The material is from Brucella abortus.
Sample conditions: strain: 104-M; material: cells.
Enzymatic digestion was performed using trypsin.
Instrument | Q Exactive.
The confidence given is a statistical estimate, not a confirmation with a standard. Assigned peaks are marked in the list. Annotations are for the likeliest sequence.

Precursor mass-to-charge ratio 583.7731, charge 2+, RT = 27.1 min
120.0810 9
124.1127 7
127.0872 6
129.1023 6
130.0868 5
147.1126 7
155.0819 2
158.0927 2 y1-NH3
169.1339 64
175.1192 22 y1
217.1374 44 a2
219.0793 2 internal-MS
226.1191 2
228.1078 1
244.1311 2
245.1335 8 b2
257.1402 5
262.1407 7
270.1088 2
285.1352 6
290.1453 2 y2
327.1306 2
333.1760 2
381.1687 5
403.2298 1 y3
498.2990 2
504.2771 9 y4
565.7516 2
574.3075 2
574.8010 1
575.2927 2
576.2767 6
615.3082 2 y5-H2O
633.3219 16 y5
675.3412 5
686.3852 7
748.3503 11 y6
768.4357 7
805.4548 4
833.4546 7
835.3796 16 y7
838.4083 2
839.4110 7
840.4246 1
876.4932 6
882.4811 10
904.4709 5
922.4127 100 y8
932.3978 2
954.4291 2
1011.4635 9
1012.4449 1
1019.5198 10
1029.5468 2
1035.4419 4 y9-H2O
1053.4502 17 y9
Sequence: LMSSDETIDR
Estimated probability: 99%
Also possible: none
Modified residues: none
Formula: C46H79N13O20S
Calculated monoisotopic mass: 1165.5285 Da
Share of listed intensity explained: 52%
Species: Brucella abortus
Precursor neutral mass: 1165.532 Da
Stretches of unproven order: none
Probable co-eluting peptide: RLVESTFADK, 2+, precursor 583.32. Ions: y1 at 147.11, y2 at 262.14, y3 at 333.18, b6 at 686.39, b7 at 833.45, b9 at 1019.52